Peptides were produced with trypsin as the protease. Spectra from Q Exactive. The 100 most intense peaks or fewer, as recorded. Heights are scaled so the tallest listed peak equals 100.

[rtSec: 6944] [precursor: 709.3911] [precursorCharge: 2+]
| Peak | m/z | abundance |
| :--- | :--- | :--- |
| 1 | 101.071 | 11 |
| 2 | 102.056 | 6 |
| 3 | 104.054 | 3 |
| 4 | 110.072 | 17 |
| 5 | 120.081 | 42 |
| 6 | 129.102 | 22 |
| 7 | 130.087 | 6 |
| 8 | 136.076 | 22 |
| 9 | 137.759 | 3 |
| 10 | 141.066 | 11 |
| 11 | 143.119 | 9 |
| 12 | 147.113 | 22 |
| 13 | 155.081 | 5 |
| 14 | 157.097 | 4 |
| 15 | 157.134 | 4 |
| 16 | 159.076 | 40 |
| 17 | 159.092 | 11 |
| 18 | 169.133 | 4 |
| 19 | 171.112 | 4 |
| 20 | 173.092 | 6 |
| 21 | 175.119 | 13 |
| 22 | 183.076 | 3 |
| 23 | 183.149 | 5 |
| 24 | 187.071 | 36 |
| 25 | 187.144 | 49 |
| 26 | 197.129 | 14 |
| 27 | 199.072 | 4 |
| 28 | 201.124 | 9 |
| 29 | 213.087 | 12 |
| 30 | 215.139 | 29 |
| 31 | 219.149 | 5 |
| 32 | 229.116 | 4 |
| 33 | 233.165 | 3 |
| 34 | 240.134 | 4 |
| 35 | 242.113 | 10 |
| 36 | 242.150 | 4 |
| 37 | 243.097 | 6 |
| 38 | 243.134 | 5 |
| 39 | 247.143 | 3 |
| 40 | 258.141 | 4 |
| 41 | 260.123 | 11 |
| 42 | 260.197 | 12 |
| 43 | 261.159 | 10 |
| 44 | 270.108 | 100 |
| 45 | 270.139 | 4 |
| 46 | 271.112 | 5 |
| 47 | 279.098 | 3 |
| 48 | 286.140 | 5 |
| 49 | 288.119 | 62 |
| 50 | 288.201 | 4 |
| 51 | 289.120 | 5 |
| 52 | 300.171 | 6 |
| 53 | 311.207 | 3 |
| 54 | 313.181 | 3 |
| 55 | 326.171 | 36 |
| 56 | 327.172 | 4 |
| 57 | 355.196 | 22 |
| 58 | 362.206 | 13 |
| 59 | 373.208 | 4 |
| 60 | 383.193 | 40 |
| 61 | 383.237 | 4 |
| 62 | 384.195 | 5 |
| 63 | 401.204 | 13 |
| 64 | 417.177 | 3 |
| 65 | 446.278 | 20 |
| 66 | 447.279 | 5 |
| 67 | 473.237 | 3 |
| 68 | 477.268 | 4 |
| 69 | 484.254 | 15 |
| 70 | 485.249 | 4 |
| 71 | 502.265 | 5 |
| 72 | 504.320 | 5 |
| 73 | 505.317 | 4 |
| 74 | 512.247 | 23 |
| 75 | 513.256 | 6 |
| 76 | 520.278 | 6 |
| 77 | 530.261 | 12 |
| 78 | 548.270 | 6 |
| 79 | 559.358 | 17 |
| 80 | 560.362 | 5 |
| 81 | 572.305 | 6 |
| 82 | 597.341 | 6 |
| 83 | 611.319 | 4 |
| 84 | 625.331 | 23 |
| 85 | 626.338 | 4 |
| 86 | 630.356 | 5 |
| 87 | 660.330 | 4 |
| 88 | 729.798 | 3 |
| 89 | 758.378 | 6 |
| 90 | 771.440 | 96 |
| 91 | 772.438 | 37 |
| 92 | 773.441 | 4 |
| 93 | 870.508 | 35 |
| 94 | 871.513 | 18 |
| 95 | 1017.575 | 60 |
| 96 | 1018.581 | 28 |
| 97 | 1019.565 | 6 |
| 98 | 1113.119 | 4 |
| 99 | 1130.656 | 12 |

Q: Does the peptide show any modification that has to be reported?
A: No modification to report.

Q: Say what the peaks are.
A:
120.081	imm(F)
129.102	y1-H2O
130.087	y1-NH3
147.113	y1
155.081	AT-H2O internal
159.076	a2
159.092	imm(W)
169.133	VP-CO internal
173.092	AT internal
187.071	b2
187.144	TL-CO internal
197.129	VP internal
201.124	DL-CO internal
213.087	PD internal
215.139	TL internal
219.149	FV-CO internal
229.116	DL internal
233.165	LF-CO internal
247.143	FV internal
260.123	a3
260.197	y2
261.159	LF internal
270.108	b3-H2O
271.112	b3-H2O isotope
288.119	b3
289.120	b3 isotope
300.171	LW internal
326.171	PDL internal
327.172	PDL internal isotope
362.206	TLF internal
373.208	a4
383.193	b4-H2O
384.195	b4-H2O isotope
401.204	b4
446.278	y3
447.279	y3 isotope
512.247	PDLW internal
520.278	a5
530.261	b5-H2O
548.270	b5
559.358	y4
560.362	y4 isotope
625.331	PDLWL internal
626.338	PDLWL internal isotope
771.440	y6
772.438	y6 isotope
773.441	y6 2nd isotope
870.508	y7
871.513	y7 isotope
1017.575	y8
1018.581	y8 isotope
1130.656	y9

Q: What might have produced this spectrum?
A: DATLFVPDLWLK (prob. 0.99)

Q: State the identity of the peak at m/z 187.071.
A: m/z: 187.071 | Ion: b2 | Description: the first 2 residues (DA), charge 1+

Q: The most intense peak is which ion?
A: The ion observed at m/z 270.108 is b3-H2O. It represents the first 3 residues (DAT), charge 1+ after loss of water.

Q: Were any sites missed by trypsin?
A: Zero missed sites.

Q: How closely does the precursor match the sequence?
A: The theoretical value, m/z 709.3899, yields a relative error of +1.7 ppm.